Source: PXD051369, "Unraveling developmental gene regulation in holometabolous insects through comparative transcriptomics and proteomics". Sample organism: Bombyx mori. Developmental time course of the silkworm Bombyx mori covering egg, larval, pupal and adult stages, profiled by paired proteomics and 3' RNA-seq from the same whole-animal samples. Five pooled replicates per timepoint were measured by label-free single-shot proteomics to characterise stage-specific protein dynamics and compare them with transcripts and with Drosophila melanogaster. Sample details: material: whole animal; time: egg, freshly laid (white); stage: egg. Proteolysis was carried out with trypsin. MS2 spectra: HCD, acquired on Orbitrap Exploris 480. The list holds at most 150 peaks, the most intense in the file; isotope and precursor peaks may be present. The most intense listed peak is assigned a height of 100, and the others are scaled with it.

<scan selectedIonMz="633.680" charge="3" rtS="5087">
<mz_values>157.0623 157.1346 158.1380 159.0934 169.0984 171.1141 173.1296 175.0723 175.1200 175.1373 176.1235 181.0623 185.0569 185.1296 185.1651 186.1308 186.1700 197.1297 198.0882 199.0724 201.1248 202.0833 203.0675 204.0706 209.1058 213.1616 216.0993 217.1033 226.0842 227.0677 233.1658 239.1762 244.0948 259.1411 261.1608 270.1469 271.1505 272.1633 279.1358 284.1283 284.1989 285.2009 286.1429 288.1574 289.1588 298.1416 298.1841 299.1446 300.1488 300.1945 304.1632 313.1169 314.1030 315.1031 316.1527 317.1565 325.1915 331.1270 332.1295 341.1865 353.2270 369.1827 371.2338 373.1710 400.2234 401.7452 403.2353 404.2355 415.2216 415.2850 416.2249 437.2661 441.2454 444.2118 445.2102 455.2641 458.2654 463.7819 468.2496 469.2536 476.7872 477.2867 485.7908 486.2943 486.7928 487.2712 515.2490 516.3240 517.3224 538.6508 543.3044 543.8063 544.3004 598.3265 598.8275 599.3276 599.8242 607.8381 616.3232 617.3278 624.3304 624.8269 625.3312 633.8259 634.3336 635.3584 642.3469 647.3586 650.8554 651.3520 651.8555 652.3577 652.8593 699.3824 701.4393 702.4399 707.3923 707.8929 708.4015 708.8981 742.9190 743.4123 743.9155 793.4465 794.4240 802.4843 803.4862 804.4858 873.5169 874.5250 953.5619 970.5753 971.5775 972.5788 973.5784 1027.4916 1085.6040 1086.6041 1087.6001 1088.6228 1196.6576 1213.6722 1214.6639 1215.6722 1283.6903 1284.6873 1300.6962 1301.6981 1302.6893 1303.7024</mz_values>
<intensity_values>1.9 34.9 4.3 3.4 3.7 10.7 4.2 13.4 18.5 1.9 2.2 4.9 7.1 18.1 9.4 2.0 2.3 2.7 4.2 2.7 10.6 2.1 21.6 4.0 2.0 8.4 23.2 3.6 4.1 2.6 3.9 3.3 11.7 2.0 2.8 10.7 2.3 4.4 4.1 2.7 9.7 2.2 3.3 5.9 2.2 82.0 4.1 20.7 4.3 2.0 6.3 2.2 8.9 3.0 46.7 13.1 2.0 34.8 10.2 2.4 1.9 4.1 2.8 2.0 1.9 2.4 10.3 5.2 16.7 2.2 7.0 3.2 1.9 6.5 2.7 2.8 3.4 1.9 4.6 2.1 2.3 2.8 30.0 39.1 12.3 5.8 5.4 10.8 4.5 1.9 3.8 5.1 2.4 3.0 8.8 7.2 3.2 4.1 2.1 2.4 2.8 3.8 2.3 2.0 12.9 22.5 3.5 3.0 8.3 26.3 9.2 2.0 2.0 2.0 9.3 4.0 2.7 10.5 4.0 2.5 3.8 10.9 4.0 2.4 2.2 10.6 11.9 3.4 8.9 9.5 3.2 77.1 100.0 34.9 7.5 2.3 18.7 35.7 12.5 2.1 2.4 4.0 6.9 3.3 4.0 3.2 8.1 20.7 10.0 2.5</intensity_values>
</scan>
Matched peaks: 175.1200 y1 | 304.1632 y2 | 403.2353 y3 | 516.3240 y4 | 701.4393 y5 | 802.4843 y6 | 401.7452 y6 2+ | 873.5169 y7 | 437.2661 y7 2+ | 970.5753 y8 | 485.7908 y8 2+ | 1085.6040 y9 | 543.3044 y9 2+ | 1213.6722 y10 | 1300.6962 y11 | 650.8554 y11 2+ | 707.3923 y12 2+ | 742.9190 y13 2+ | 203.0675 b2 | 316.1527 b3 | 415.2216 b4 | 476.7872 y8-H2O 2+ | 598.3265 y10-H2O 2+ | 598.8275 y10-NH3 2+ | 185.0569 b2-H2O | 298.1416 b3-H2O | 468.2496 b5-H2O | 175.0723 a2 | 288.1574 a3 | 157.1346 internal AI-CO | 169.0984 internal PA | 171.1141 internal VA | 173.1296 internal SL-CO | 185.1296 internal AI | 185.1651 internal LV-CO | 198.0882 internal SQ-H2O | 201.1248 internal SL | 213.1616 internal LV | 216.0993 internal SQ | 244.0948 internal QD | 270.1469 internal PAT | 272.1633 internal AIS | 284.1283 internal DPA | 284.1989 internal LVA | 300.1945 internal SLV | 313.1169 internal SQD-H2O | 331.1270 internal SQD | 371.2338 internal SLVA | 400.2234 internal AISQ | 444.2118 internal ISQD | 455.2641 internal PATK[Carbamidomethyl] | 158.1380 internal AI-CO iso1 | 176.1235 y1 iso1 | 186.1308 internal AI iso1 | 186.1700 internal LV-CO iso1 | 204.0706 b2 iso1 | 217.1033 internal SQ iso1 | 271.1505 internal PAT iso1 | 285.2009 internal LVA iso1 | 289.1588 a3 iso1 | 299.1446 b3-H2O iso1 | 300.1488 b3-H2O iso2 | 317.1565 b3 iso1 | 332.1295 internal SQD iso1 | 404.2355 y3 iso1 | 416.2249 b4 iso1 | 469.2536 b5-H2O iso1 | 517.3224 y4 iso1 | 543.8063 y9 2+ iso1 | 599.3276 y10-NH3 2+ iso1 | 599.8242 y10-NH3 2+ iso2 | 702.4399 y5 iso1 | 874.5250 y7 iso1
Putative IDs:
1. DSLVAISQDPATK[Carbamidomethyl]IVER [high, 90%]
Modifications: carbamidomethylation on K13; Cleavages seen: 15 of 16; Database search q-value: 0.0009; Neutral mass: 1898.018 Da; Residues whose order the peaks leave open: D1-S2